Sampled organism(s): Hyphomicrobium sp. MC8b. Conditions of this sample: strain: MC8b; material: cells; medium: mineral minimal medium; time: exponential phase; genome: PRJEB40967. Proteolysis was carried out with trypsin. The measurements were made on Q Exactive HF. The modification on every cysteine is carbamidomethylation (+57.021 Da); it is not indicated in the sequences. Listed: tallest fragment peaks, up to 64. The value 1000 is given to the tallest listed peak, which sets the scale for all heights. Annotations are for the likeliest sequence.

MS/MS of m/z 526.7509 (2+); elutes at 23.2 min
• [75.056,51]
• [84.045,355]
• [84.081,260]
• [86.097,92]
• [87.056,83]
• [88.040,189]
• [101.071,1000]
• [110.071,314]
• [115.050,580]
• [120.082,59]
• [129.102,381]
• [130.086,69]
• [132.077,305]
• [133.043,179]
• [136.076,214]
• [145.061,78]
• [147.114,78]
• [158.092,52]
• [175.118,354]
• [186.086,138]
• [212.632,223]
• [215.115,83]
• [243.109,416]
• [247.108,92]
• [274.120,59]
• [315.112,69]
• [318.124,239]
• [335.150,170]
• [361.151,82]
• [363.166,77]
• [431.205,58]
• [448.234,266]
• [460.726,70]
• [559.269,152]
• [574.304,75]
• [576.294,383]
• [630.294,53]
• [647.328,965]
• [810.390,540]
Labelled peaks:
  175.118 y1 +R
  335.150 y2 +C
  448.234 y3 +L
  576.294 y4 +Q
  647.328 y5 +A
  810.390 y6 +Y
  115.050 b2 +GG
  243.109 b3 +Q
  158.092 y1-NH3
  318.124 y2-NH3
  431.205 y3-NH3
  559.269 y4-NH3
  630.294 y5-NH3
  87.056 a2
  215.115 a3
  186.086 int GQ
  274.120 int LC
  363.166 int QYA
  84.045 imm Q-NH3
  86.097 imm L/I
  101.071 imm Q
  133.043 imm C(cam)
  136.076 imm Y
Best hit: GGQYAQLCR
Match confidence: confident, 99%
Formula: C43H69N15O14S | Calculated monoisotopic mass: 1051.4869 Da | Error: +0.3 ppm | Intensity explained: 73% | Bonds covered: 7 of 8 | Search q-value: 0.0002 | Order not shown by the fragments: none